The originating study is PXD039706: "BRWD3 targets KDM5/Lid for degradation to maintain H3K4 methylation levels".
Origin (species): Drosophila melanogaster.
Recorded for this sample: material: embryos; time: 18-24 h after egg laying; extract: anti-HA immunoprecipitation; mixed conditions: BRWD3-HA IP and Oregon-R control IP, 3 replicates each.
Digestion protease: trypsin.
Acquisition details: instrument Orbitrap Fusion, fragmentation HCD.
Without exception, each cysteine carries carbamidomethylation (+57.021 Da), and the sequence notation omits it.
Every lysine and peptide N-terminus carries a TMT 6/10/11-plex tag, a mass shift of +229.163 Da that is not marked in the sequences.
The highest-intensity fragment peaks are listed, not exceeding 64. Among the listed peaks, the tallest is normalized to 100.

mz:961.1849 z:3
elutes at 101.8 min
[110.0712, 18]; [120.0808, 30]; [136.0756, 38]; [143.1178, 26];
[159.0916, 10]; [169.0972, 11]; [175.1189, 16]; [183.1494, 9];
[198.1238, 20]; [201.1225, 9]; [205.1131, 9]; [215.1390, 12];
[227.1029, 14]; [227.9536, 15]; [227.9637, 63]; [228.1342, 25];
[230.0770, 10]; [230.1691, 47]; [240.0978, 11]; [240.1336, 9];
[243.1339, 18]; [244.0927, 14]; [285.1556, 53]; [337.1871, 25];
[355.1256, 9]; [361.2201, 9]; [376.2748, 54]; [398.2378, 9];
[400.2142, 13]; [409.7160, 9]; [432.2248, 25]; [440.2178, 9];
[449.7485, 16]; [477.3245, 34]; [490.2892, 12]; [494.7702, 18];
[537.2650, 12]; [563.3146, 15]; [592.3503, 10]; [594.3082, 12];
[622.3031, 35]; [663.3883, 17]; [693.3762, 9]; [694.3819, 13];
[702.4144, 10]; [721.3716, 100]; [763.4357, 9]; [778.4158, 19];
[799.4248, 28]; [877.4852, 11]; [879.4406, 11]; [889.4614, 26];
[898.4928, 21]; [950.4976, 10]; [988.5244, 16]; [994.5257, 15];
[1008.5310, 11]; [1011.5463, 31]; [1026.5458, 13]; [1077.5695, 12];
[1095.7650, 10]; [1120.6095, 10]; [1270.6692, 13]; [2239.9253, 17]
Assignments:
mz,ion
175.1189,y1
361.2201,y3
702.4144,y6
1011.5463,y9
490.2892,b2
799.4248,b5
898.4928,b6
1026.5458,b7
400.2142,y7-H2O++
994.5257,y9-NH3
1008.5310,b7-H2O
230.1691,whole tag
Possible peptides: {"M[Oxidation]LPPDVQVILLSATM[Oxidation]PPDVLEVSR": "90%"}
Modified residues: oxidation on M1 and oxidation on M15
Formula: C125[13C]4H218N29[15N]O39S2
Theoretical neutral mass: 2880.5543 Da
Error: -7.4 ppm
Explained intensity: 18%
Bond coverage: 8 of 23
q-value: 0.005
Precursor neutral mass: 2880.533 Da
Stretches of unproven order: M1-L2, P3-D5, V8-M15, P16-D18, V19-E21, V22-S23